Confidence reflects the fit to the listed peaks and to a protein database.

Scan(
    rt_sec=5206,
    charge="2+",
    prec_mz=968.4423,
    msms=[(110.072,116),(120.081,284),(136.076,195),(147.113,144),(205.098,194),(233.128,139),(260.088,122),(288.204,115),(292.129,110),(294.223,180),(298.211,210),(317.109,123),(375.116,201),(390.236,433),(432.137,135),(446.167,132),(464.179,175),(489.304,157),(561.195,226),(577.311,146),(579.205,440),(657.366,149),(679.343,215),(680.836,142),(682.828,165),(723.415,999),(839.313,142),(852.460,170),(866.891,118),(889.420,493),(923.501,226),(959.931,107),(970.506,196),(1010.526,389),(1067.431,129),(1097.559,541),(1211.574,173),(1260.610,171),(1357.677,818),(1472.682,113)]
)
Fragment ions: 147.11 y(1) | 390.24 y(4) | 489.30 y(5) | 723.42 y(7) | 852.46 y(8) | 923.50 y(9) | 1010.53 y(10) | 1097.56 y(11) | 1357.68 y(13) | 679.34 y(13)++ | 205.10 b(2) | 292.13 b(3) | 464.18 b(5) | 579.21 b(6) | 446.17 b(5)-H2O | 561.20 b(6)-H2O | 959.93 prec-NH3++ | 260.09 int SGD | 317.11 int GSGD | 375.12 int SGDD | 577.31 int PHVSGV | 110.07 immonium H | 120.08 immonium F | 136.08 immonium Y
Best match: FGSGDDPYSSAEPHVSGVK
Est. probability: 99%
Monoisotopic mass: 1934.8646 Da | Intensity explained: 71% | Bonds covered: 12 of 18 | Protein: Transcription intermediary factor 1-beta (TRIM28, Q13263) | Position in protein: 451-469 | Taxon: Homo sapiens | Precursor neutral mass: 1934.870 Da | Order not shown by the fragments: F1-G2, G4-D5, P7-Y8, P13-H14, S16-V18

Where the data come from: The sample comes from Homo sapiens. Experimental condition: material: cultured cells; method: SILAC triplex (light, medium, heavy), Q Exactive HCD DDA; mixed cell types: embryonic stem cells, embryonic stem cell-derived MSC, bone marrow-derived MSC; extract: nuclear protein fraction; fraction: 2. Fragmentation was carried out by HCD.